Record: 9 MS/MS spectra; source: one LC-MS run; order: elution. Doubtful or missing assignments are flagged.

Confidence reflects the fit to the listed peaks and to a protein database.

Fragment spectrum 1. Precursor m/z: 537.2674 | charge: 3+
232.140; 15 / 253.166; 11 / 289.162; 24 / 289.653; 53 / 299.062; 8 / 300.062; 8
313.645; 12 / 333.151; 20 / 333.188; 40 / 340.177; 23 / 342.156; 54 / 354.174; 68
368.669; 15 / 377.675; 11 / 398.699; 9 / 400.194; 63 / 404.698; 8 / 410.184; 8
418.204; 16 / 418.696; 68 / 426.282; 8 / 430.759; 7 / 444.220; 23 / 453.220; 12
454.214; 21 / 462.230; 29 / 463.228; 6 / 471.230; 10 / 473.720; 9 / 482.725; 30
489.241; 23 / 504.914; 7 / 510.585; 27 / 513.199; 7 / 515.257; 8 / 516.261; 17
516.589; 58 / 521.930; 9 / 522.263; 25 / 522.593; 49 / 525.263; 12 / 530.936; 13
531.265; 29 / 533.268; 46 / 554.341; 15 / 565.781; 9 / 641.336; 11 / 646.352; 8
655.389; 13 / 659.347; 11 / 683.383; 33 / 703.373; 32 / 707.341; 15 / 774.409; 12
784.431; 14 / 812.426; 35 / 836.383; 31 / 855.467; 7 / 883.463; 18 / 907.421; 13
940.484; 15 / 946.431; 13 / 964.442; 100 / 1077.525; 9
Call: IRGVQEEAGLAETGR plus an aluminium ion in place of three protons (+23.958 Da), site not determined
How sure: 90%
Taxon: Chaetomium thermophilum
Fragment ions:
y2	232.140
b2-NH3	253.166
y3	333.188
b6^2+	354.174
b7-NH3^2+	410.184
b7^2+	418.696
b4	426.282
y4-H2O	444.220
b8^2+	454.214
y4	462.230
b9-H2O^2+	473.720
b9^2+	482.725
y5-H2O	515.257
precursor-H2O^3+	531.265
y5	533.268
b5	554.341
b11-H2O^2+	565.781
y6	646.352
y7	703.373
b6	707.341
y8	774.409
b7	836.383
b8	907.421
b9-H2O	946.431
b9	964.442
b10	1077.525

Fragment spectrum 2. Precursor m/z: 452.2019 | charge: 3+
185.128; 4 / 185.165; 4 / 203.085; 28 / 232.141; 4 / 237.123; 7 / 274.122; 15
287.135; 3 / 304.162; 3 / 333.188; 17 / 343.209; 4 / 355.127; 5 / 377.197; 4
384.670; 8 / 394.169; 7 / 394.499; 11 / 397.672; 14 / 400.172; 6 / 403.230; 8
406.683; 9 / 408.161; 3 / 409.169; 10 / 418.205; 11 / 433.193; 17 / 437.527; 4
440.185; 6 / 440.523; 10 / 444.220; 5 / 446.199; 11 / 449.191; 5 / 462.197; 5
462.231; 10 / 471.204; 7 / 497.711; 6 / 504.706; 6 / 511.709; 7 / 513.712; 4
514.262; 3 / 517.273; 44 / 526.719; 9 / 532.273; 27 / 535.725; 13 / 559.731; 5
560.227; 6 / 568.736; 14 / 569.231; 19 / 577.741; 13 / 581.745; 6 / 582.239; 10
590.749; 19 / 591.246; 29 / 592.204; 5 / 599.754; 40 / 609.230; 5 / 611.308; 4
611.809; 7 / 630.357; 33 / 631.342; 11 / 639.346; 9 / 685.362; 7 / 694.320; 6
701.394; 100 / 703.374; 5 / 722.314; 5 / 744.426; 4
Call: GVQEEAGLAETGR with a calcium ion in place of two protons (+37.947 Da) (unlocalised)
How sure: 90%
Taxon: Chaetomium thermophilum
Fragment ions:
y2	232.141
y3	333.188
y11^3+	400.172
y12^3+	433.193
y4-H2O	444.220
precursor-H2O^3+	446.199
y9-H2O^2+	462.197
y4	462.231
y9^2+	471.204
y10-H2O^2+	526.719
y10^2+	535.725
y11-H2O^2+	590.749
y11-NH3^2+	591.246
y11^2+	599.754
y7-H2O	685.362
y7	703.374

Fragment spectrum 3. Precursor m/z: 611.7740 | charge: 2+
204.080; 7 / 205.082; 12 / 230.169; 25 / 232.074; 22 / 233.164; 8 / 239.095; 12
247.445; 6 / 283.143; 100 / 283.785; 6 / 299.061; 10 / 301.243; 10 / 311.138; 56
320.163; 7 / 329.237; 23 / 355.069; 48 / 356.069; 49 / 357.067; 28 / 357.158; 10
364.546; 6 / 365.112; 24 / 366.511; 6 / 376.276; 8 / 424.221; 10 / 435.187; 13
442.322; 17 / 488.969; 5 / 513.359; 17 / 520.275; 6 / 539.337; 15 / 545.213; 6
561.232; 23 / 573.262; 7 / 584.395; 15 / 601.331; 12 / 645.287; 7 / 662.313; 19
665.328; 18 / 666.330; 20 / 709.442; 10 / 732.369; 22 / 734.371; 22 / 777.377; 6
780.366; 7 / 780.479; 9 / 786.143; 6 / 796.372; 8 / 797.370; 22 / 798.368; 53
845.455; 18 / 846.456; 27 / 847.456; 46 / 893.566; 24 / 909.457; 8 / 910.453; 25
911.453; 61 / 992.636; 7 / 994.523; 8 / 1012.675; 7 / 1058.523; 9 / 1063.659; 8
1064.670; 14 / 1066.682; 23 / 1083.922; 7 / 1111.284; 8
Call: YGVDINPVC(+57.02)AD
How sure: 80%
Fragment ions:
y2	205.082
b3	320.163
y3	365.112
b4	435.187
y5	561.232
b6-NH3	645.287
b6	662.313

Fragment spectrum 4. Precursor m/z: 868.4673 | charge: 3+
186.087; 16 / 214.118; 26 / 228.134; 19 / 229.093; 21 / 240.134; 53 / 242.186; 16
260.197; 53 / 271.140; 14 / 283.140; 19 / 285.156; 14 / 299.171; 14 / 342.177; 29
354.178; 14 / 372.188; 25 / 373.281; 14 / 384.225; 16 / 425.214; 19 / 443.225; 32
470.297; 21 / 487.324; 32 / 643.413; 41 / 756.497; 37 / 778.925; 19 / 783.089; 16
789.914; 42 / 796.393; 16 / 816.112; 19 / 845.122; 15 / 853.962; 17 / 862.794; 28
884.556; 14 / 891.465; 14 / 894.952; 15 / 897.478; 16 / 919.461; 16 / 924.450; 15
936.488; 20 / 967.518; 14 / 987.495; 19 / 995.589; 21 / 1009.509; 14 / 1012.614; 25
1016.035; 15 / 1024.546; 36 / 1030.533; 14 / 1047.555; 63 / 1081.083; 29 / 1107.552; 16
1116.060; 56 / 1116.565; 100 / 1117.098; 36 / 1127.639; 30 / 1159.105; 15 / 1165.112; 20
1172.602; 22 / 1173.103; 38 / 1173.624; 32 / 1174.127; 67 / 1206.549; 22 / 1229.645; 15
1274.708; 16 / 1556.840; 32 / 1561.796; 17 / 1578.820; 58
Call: unidentified

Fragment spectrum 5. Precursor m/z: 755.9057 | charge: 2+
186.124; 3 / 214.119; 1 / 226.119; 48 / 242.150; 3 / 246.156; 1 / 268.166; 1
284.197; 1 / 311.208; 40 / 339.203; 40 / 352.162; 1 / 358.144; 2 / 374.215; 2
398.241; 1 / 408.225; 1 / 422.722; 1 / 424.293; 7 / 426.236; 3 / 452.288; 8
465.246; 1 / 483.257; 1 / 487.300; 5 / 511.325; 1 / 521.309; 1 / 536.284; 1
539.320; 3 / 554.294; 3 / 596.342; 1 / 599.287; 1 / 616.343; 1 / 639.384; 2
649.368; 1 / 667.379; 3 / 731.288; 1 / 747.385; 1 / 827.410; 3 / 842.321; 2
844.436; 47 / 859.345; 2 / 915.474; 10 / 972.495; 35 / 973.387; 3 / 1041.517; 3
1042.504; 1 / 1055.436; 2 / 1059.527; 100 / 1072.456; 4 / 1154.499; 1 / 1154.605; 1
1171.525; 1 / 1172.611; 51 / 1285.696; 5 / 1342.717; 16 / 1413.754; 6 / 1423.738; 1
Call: PAGLISGAPMELQAR
How sure: 99%
Elemental formula: C65H111N19O20S; Calculated mass: 1509.7973 Da; Intensity explained: 93%; Backbone bonds with an ion: 13 of 14; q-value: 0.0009; Taxon: Chaetomium thermophilum
Fragment ions:
b3	226.119
internal LQ	242.150
y2	246.156
internal GLI	284.197
a4	311.208
b4	339.203
internal PME	358.144
y3	374.215
y7^2+	422.722
a5	424.293
b5	452.288
y4	487.300
a6	511.325
b6-H2O	521.309
b6	539.320
b7	596.342
internal PMELQ	599.287
y5	616.343
a8	639.384
b8-H2O	649.368
b8	667.379
y6	747.385
y7-NH3	827.410
y7	844.436
y8	915.474
y9	972.495
y10-H2O	1041.517
y10-NH3	1042.504
y10	1059.527
y11-H2O	1154.605
y11	1172.611
y12	1285.696
y13	1342.717
y14	1413.754

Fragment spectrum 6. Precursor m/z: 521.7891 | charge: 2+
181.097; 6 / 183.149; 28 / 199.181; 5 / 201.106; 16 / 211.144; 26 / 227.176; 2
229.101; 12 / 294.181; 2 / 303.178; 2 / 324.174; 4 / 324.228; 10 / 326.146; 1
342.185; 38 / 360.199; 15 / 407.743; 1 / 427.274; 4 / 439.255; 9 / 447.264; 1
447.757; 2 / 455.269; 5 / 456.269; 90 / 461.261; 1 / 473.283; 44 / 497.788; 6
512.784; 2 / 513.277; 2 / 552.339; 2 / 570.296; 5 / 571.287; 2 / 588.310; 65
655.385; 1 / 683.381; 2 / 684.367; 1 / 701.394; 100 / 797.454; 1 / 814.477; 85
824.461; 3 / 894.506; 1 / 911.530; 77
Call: MPLLDLGQR
How sure: 99%
Elemental formula: C45H79N13O13S; Calculated mass: 1041.5641 Da; Intensity explained: 97%; Backbone bonds with an ion: 7 of 8; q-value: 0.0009; Taxon: Chaetomium thermophilum
Fragment ions:
internal PL-CO	183.149
internal LL-CO	199.181
a2	201.106
internal PL	211.144
internal LL	227.176
b2	229.101
y2	303.178
b3-H2O	324.174
internal PLL	324.228
b3	342.185
y3	360.199
y7^2+	407.743
a4	427.274
internal PLLD	439.255
y8-H2O^2+	447.264
y8-NH3^2+	447.757
b4	455.269
y8^2+	456.269
y4	473.283
precursor-H2O^2+	512.784
precursor-NH3^2+	513.277
internal PLLDL	552.339
b5	570.296
y5-NH3	571.287
y5	588.310
a6	655.385
b6	683.381
y6-NH3	684.367
y6	701.394
y7-NH3	797.454
y7	814.477
y8-NH3	894.506
y8	911.530

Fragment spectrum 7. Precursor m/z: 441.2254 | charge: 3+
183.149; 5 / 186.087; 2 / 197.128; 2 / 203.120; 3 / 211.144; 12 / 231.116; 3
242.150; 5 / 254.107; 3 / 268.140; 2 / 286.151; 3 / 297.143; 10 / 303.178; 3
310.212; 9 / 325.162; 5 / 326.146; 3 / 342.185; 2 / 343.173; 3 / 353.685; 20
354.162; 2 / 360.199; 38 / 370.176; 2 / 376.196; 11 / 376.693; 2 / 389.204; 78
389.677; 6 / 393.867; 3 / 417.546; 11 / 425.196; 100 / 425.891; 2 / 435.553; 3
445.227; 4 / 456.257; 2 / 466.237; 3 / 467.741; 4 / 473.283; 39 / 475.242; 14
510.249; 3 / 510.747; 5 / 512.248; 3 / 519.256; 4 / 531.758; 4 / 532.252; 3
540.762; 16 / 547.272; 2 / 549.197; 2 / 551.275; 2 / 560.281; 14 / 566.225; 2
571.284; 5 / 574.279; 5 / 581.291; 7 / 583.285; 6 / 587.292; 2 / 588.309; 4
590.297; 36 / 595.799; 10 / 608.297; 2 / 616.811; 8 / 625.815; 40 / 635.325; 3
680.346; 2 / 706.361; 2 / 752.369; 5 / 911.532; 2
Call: AAVMPLLDLGQR, carrying a calcium ion in place of two protons (+37.947 Da) at an undetermined site
How sure: 90%
Taxon: Chaetomium thermophilum
Fragment ions:
b3	242.150
y2-NH3	286.151
y2	303.178
internal MPL	342.185
y3-NH3	343.173
y3	360.199
y6^2+	370.176
y10^3+	393.867
y11^3+	417.546
precursor-NH3^3+	435.553
y4-NH3	456.257
y8-H2O^2+	466.237
y4	473.283
y8^2+	475.242
y9-H2O^2+	531.758
y9-NH3^2+	532.252
y9^2+	540.762
y10-H2O^2+	581.291
y10^2+	590.297
y11-H2O^2+	616.811
y11^2+	625.815

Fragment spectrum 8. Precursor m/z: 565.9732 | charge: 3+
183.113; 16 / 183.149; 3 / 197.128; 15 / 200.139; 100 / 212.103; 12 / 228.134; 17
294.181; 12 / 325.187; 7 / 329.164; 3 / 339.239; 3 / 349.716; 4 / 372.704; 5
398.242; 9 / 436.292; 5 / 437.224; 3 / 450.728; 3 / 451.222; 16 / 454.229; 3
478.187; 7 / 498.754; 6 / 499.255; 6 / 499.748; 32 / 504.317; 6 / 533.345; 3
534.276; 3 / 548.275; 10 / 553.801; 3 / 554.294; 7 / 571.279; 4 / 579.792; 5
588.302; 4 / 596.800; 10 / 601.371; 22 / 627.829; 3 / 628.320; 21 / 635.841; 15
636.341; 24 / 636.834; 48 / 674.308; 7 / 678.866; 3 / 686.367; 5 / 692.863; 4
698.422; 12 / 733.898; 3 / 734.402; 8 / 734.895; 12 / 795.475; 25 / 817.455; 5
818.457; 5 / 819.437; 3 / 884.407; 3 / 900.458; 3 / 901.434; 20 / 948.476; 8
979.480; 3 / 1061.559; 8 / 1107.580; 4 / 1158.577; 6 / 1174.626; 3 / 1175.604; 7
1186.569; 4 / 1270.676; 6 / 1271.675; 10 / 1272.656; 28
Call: NLPVPNLEPPPPLKF with an aluminium ion in place of three protons (+23.958 Da); the site is not settled
How sure: 90%
Taxon: Chaetomium thermophilum
Fragment ions:
internal PV	197.128
a2	200.139
internal PN	212.103
b2	228.134
y2	294.181
b3	325.187
internal PLK	339.239
y6^2+	349.716
y7^2+	398.242
internal PPLK	436.292
internal PNLE(+23.96)	478.187
y4	504.317
internal PPPLK	533.345
y10-NH3^2+	579.792
y10^2+	588.302
y5	601.371
y11-H2O^2+	627.829
y11-NH3^2+	628.320
y11^2+	636.834
internal PVPNLE(+23.96)	674.308
y12^2+	686.367
y6	698.422
y13^2+	734.895
y7	795.475
b8-NH3	884.407
b8	901.434
y8	948.476
y9	1061.559
y10-NH3	1158.577
y10	1175.604
y11	1272.656

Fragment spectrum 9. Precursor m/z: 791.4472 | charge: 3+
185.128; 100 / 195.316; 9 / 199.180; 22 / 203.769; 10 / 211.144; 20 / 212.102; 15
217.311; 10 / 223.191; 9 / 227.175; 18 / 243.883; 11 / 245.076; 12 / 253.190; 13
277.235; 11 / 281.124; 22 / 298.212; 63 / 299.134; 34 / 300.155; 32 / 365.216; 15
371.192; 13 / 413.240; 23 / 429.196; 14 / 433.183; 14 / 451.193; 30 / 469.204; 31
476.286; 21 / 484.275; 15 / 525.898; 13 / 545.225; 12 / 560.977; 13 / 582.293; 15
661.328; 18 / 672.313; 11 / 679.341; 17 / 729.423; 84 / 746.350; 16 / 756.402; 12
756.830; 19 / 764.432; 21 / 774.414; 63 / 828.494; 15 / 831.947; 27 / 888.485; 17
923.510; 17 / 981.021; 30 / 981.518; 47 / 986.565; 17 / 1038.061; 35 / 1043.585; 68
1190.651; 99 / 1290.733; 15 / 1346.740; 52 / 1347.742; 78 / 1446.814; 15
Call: LALIDAIESVGVFGGTVPESLRK selected as M+1
How sure: 90%
Elemental formula: C107H179N27O33; Calculated mass: 2370.3159 Da; Intensity explained: 53%; Backbone bonds with an ion: 10 of 22; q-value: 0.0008; Taxon: Chaetomium thermophilum
Fragment ions:
b2	185.128
b3	298.212
internal IDA	300.155
y6^2+	365.216
internal ALID	413.240
internal DAIE	429.196
y6	729.423
y7	828.494
y18^2+	923.510
y19^2+	981.021
y19^2+ M+1	981.518
y9	986.565
y10	1043.585
y11	1190.651
y13	1346.740
y13 M+1	1347.742

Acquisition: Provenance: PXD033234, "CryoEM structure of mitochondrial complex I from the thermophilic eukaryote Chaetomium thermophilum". Sample origin: Thermochaetoides thermophila. Sample details: material: purified mitochondrial complex I. Digestion of the proteins employed trypsin. Fragmentation was carried out by HCD, with Orbitrap Fusion Lumos as the instrument.